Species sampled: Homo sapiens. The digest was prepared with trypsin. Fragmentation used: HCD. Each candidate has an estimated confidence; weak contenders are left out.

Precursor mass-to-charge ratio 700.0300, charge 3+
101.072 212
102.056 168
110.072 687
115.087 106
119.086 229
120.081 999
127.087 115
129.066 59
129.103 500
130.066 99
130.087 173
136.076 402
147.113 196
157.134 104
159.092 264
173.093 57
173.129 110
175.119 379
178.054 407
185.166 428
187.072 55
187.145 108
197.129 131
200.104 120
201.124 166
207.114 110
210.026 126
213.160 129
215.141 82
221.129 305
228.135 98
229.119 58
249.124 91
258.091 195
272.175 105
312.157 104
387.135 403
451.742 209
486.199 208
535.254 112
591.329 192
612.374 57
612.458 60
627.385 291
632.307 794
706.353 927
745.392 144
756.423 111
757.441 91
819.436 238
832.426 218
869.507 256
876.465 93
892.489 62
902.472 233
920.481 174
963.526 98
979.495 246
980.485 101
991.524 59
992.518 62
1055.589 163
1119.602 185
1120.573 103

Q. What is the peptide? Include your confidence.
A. RYSLADLTAQFSLPC[Carbamidomethyl]EVK [confident, 99%]

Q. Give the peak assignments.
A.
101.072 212 imm Q
102.056 168 imm E
110.072 687 unknown
115.087 106 unknown
119.086 229 unknown
120.081 999 imm F
127.087 115 unknown
129.066 59 unknown
129.103 500 y1-H2O+
130.066 99 unknown
130.087 173 y1-NH3+
136.076 402 imm Y
147.113 196 y1+
157.134 104 unknown
159.092 264 unknown
173.093 57 unknown
173.129 110 unknown
175.119 379 unknown
178.054 407 unknown
185.166 428 unknown
187.072 55 unknown
187.145 108 unknown
197.129 131 unknown
200.104 120 unknown
201.124 166 unknown
207.114 110 unknown
210.026 126 unknown
213.160 129 unknown
215.141 82 unknown
221.129 305 unknown
228.135 98 unknown
229.119 58 unknown
249.124 91 unknown
258.091 195 unknown
272.175 105 unknown
312.157 104 unknown
387.135 403 internal-PC[Carbamidomethyl]E
451.742 209 b8-H2O++
486.199 208 internal-PC[Carbamidomethyl]EV
535.254 112 y4+
591.329 192 b5+
612.374 57 unknown
612.458 60 unknown
627.385 291 unknown
632.307 794 y5+
706.353 927 b6+
745.392 144 y6+
756.423 111 unknown
757.441 91 unknown
819.436 238 b7+
832.426 218 y7+
869.507 256 unknown
876.465 93 unknown
892.489 62 a8+
902.472 233 b8-H2O+
920.481 174 b8+
963.526 98 a9+
979.495 246 y8+
980.485 101 unknown
991.524 59 b9+
992.518 62 unknown
1055.589 163 unknown
1119.602 185 unknown
1120.573 103 unknown

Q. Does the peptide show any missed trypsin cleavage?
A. No cut occurred after R1, so the count is 1.

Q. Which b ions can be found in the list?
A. b5, b6, b7, b8 and b9.

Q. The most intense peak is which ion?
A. m/z 120.081: imm F, the immonium ion of phenylalanine.